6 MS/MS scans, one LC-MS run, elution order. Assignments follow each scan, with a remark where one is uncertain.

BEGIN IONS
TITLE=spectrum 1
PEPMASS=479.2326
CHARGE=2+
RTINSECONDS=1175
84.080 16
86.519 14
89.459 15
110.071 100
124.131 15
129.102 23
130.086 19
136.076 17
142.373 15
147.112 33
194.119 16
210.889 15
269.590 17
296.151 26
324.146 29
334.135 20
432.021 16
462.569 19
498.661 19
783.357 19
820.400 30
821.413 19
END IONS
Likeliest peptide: no confident match

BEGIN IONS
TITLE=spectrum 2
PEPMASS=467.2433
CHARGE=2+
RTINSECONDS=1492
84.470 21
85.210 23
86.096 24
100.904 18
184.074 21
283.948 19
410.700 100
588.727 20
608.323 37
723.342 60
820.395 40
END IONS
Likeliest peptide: LPDGNYVR
How sure: fairly high
Peak labels:
ion	m/z
y7^2+	410.700
y6	723.342
y7	820.395
y5	608.323
immonium L/I	86.096

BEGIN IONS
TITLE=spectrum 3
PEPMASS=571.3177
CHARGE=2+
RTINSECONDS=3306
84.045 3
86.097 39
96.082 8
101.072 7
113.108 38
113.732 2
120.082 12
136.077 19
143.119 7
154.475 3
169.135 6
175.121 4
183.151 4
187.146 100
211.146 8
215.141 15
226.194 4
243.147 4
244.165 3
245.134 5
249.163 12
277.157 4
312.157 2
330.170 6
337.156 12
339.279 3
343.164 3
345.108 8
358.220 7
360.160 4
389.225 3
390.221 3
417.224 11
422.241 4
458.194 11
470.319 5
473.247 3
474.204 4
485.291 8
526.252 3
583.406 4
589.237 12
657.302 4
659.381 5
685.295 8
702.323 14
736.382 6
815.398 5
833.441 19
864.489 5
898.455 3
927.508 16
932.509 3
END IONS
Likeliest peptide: no confident match

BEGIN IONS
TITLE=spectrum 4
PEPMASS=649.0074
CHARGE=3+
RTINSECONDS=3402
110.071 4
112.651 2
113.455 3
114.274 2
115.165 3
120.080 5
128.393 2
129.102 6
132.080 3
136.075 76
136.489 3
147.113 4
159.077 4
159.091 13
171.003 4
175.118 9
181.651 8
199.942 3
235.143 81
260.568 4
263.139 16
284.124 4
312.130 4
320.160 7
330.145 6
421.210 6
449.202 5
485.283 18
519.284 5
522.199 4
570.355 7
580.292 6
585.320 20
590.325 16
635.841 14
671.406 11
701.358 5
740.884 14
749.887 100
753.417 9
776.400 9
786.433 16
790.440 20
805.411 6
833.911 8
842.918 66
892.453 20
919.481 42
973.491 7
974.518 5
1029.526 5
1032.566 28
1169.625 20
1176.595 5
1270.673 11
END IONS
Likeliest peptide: VKLEDPAYGWDTPVNLK
How sure: fairly high
Peak labels:
ion	m/z
immonium Y	136.075
b5	585.320
y7	786.433
immonium W	159.091
y6	671.406
b7	753.417
b9	973.491
y5	570.355
b10^2+	580.292
y1-H2O	129.102
y9	1029.526
internal-DPA	284.124
internal-YGWD	522.199
y1	147.113
Probable co-eluting peptide: YVGEPMTHLESIASSAVR/3 at m/z 649.66, with y1 175.118, b2 263.139, b3 320.160, b4 449.202, y5 519.284, y6 590.325, y8 790.440, y9 919.481, y10 1032.566, y11 1169.625, y12 1270.673

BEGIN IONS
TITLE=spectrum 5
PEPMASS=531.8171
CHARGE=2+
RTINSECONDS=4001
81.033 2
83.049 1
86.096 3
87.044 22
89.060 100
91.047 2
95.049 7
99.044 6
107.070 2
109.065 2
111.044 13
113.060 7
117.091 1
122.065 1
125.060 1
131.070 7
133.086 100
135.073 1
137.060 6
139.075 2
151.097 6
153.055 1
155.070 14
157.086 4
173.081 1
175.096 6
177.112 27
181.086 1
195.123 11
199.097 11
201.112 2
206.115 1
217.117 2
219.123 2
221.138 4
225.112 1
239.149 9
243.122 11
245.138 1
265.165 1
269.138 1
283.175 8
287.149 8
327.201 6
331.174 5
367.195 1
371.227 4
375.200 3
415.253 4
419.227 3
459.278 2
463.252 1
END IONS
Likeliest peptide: unidentified

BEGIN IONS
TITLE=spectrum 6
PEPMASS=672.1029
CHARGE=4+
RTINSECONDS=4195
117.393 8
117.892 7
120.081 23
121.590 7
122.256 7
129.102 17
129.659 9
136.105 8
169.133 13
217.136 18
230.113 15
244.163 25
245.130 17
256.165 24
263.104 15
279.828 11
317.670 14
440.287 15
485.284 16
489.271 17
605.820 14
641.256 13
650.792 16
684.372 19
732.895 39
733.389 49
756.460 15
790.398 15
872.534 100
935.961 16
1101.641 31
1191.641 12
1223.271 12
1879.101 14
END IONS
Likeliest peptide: GVVIAIFDSGFDPSAAGLHVTSDGKPK
How sure: fairly high
Peak labels:
ion	m/z
y15^2+	732.895
y2	244.163
b3	256.165
immonium F	120.081
y14^2+	684.372
a2	129.102
y19^2+	935.961
b5	440.287
y16^2+	790.398
internal-SAA	230.113
y12-H2O	1191.641

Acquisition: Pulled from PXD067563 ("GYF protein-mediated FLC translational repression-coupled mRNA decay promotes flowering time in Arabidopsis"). The sample originates from Arabidopsis thaliana. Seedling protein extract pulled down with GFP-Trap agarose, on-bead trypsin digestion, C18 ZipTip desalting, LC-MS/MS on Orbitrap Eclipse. The sample: material: seedlings; time: 1 week old; genotype: wild type; treatment: GFP-Trap pull-down; extract: GFP-Trap immunoprecipitate, on-bead digest. Proteolysis was carried out with trypsin. The mass spectrometer used was Orbitrap Eclipse, with HCD as the fragmentation method.